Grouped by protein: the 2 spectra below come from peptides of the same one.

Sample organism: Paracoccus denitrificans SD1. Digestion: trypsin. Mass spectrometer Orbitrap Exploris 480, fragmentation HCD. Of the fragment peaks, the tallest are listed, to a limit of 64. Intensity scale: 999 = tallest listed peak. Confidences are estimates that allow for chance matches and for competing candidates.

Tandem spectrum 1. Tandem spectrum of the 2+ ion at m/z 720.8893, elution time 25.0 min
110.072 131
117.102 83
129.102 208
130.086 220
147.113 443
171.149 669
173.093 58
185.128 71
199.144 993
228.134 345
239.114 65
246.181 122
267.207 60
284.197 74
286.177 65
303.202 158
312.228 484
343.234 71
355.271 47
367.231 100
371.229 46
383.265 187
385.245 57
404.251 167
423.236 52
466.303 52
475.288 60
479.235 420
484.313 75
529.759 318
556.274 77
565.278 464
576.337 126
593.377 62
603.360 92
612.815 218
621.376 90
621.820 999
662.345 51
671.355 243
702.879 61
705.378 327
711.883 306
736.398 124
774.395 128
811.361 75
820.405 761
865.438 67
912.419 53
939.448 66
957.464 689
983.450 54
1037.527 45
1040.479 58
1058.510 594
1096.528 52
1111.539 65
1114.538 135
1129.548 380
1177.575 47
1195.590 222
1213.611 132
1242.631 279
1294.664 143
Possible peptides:
  VVLATHN(deam)ETATGVK (confidence 0.99)
Matched peaks: 110.072: Imm-H | 129.102: y1-18 | 130.086: y1-17 | 147.113: y1 | 171.149: a2 | 173.093: internal AT | 185.128: internal LA | 199.144: b2 | 239.114: internal TH | 246.181: y2 | 284.197: internal VLA | 286.177: y3-17 | 303.202: y3 | 312.228: b3 | 355.271: a4 | 383.265: b4 | 385.245: internal VLAT | 404.251: y4 | 423.236: internal LATH | 466.303: b5-18 | 475.288: y5 | 479.235: y9^2 | 484.313: b5 | 529.759: y10^2 | 556.274: y11-18^2 | 565.278: y11^2 | 576.337: y6 | 593.377: a6 | 603.360: b6-18 | 612.815: y12-18^2 | 621.376: b6 | 621.820: y12^2 | 662.345: y13-18^2 | 671.355: y13^2 | 705.378: y7 | 711.883: precursor-18^2 | 736.398: b7 | 820.405: y8 | 865.438: b8 | 939.448: y9-18 | 957.464: y9 | 1037.527: b10 | 1058.510: y10 | 1111.539: y11-18 | 1129.548: y11 | 1177.575: b12-18 | 1195.590: b12 | 1242.631: y12 | 1294.664: b13

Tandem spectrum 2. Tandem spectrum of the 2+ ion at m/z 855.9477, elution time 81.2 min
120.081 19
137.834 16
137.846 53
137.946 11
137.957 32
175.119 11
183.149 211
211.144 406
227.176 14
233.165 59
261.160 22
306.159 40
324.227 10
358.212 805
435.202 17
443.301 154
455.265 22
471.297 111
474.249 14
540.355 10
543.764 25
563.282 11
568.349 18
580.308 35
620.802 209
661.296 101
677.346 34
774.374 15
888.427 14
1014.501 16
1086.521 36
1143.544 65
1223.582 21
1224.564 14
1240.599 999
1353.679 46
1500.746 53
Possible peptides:
  PIFIPGPTNIPEEMR (confidence 0.99)
Matched peaks: 120.081: Imm-F | 175.119: y1 | 183.149: a2 | 211.144: b2 | 233.165: internal IF-28 | 261.160: internal IF | 306.159: y2 | 358.212: b3 | 435.202: y3 | 443.301: a4 | 471.297: b4 | 540.355: a5 | 543.764: y9^2 | 568.349: b5 | 580.308: internal PGPTNI | 620.802: y11^2 | 661.296: y5 | 677.346: y12^2 | 774.374: y6 | 888.427: y7 | 1086.521: y9 | 1143.544: y10 | 1223.582: y11-17 | 1240.599: y11 | 1353.679: y12 | 1500.746: y13

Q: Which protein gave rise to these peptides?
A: L-aspartate--glyoxylate aminotransferase (bhcA, A1B8Z3).

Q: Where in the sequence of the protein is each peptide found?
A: PIFIPGPTNIPEEMR (6-20), VVLATHNETATGVK (135-148).

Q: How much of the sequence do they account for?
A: They account for 29 of the protein's 396 residues (7%).